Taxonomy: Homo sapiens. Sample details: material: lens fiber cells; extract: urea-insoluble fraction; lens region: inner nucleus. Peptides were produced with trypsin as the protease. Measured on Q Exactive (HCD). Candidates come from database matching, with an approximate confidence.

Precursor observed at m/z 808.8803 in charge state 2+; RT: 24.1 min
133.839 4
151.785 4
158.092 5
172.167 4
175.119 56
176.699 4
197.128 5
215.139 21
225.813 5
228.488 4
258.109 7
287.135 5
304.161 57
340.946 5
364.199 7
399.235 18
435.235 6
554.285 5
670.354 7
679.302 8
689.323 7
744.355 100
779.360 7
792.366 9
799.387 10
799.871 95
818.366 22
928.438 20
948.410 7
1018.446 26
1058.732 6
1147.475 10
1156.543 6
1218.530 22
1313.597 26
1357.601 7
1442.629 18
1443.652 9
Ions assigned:
- 158.09: y1-NH3
- 175.12: y1
- 215.14: a2
- 258.11: internal Q(+0.98)Q
- 287.14: y2-NH3
- 304.16: y2
- 399.24: b3
- 670.35: b6
- 679.30: y11-NH3^2
- 689.32: y5
- 744.36: y12^2
- 799.39: b7
- 799.87: prec-H2O^2
- 818.37: y6
- 928.44: b8
- 1018.45: y8
- 1147.48: y9
- 1218.53: y10
- 1313.60: b11
- 1357.60: y11-NH3
- 1442.63: b12
Rank 1: EIRAEAEQ(+0.98)QQQ(+0.98)ER
Chance of being right: 0.85
Lower-ranked matches: EIRAEAEQ(+0.98)QQ(+0.98)QER [0.10]
These differ only in where the modification sits.
Monoisotopic mass: 1615.7438 Da | Error: +1.4 ppm | Intensity explained: 85% | Bonds covered: 9 of 12 | Protein's organism: Homo sapiens | Residues the ladder does not order: I2-R3, Q9-Q11